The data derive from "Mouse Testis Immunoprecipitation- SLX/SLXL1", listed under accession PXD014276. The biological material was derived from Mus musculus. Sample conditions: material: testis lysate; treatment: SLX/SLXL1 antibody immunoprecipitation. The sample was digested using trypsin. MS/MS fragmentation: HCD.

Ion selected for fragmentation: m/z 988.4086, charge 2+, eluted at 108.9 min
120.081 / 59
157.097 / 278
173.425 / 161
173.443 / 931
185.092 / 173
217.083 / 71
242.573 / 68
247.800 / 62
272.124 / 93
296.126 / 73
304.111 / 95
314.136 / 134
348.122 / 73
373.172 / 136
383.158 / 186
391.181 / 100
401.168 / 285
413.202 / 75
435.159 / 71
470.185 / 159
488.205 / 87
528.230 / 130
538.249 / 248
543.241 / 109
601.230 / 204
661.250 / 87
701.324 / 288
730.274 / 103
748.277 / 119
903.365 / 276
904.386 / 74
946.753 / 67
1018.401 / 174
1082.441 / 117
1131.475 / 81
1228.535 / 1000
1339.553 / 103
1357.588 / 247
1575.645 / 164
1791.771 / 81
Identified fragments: 391.18 y3 +EDK; 538.25 y4 +F; 701.32 y5 +Y; 903.37 y7 +SD; 1018.40 y8 +D; 1131.48 y9 +L; 1228.54 y10 +P; 1357.59 y11 +E; 1575.65 y13 +SM; 185.09 b2 +SP; 272.12 b3 +S; 401.17 b4 +E; 488.21 b5 +S; 748.28 b7 +ME; 373.17 y3-18; 1339.55 y11-18; 383.16 b4-18; 470.19 b5-18; 601.23 b6-18; 730.27 b7-18; 157.10 a2; 217.08 int SE; 296.13 int PSE-18; 304.11 int SES; 314.14 int PSE; 348.12 int ESM; 413.20 int PLDS; 528.23 int PLDSD; 661.25 int PSESME; 120.08 imm F
Suggested sequence: SPSESMEPLDSDYFEDK
Assignment confidence: 0.99
Modified residues: none | Precursor error: -0.7 ppm | Explained intensity: 75% | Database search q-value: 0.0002 | Protein match: X-linked retinitis pigmentosa GTPase regulator (Rpgr, Q9R0X5) | Protein positions: 459-475 | Protein's organism: Mus musculus